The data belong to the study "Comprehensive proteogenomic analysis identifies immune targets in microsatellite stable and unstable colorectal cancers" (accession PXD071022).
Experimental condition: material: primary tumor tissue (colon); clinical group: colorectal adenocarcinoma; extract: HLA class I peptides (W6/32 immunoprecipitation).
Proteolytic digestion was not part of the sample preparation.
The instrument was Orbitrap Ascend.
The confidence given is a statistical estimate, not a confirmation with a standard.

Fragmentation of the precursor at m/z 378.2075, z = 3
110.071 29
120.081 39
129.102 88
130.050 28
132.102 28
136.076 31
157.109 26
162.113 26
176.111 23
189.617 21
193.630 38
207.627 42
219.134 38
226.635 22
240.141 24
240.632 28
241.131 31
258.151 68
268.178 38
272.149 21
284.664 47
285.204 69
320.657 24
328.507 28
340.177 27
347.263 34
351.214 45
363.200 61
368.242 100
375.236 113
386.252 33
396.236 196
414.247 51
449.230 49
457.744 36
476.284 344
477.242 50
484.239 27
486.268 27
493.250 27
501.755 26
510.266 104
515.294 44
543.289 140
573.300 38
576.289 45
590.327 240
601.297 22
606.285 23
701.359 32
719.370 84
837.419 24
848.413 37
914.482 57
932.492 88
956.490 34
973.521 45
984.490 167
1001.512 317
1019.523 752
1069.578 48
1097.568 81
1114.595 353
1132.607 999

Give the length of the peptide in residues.
9 residues in total.

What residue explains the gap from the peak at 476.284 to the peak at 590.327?
The match is asparagine (N): gap 114.043, residue mass 114.043.

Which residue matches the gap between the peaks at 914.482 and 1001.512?
A difference of 87.030 is observed; it matches serine (S), residue mass 87.032.

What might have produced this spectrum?
- RKEENTRSL (99%)

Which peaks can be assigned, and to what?
  1132.607 p
  476.284 y4
  1001.512 b8
  590.327 y5
  396.236 b3-H2O
  984.490 b8-NH3
  543.289 b4
  375.236 y3
  719.370 y6
  285.204 b2
  914.482 b7
  414.247 b3
  449.230 b7-NH3²⁺
  973.521 a8
  515.294 a4
  207.627 b3²⁺
  268.178 b2-NH3
  219.134 y2
  573.300 y5-NH3
  848.413 y7
  457.744 b7²⁺
  386.252 a3
  701.359 y6-H2O
  132.102 y1
  320.657 b5-NH3²⁺
  272.149 b4²⁺